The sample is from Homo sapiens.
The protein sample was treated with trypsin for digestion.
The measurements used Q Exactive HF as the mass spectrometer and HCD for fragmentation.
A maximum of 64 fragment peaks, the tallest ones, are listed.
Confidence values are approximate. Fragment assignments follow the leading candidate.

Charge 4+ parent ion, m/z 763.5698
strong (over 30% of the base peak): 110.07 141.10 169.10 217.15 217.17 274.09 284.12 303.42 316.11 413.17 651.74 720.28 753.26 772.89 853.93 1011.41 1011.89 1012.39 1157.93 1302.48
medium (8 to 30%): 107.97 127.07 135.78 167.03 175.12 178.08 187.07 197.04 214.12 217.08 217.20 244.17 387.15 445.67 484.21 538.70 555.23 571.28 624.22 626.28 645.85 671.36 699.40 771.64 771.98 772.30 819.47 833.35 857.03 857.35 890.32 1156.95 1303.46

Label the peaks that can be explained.
110.07 = Imm-H, 141.10 = a2+, 169.10 = b2+, 175.12 = y1+, 187.07 = internal-AD, 214.12 = internal-AAA, 217.08 = internal-DT, 284.12 = b3+, 316.11 = internal-ADE, 387.15 = internal-ADEA, 413.17 = b4+, 445.67 = y6++, 484.21 = b5+, 538.70 = y8++, 555.23 = b6+, 624.22 = y4+, 626.28 = b7+, 651.74 = y10++, 720.28 = y17+++, 753.26 = y5+, 771.64 = y19+++, 771.98 = y19+++ 13C, 890.32 = y6+, 1156.95 = y19++, 1302.48 = y10+

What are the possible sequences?
1. PADEAAALPGHPQDTYDPEADHEC(+57.02)C(+57.02)ER (confident)

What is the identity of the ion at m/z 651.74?
m/z 651.74 is y10++: the last 10 residues (PEADHECCER), charge 2+.

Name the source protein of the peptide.
Potassium voltage-gated channel subfamily A member 2 (KCNA2, P16389), residues 8 to 34.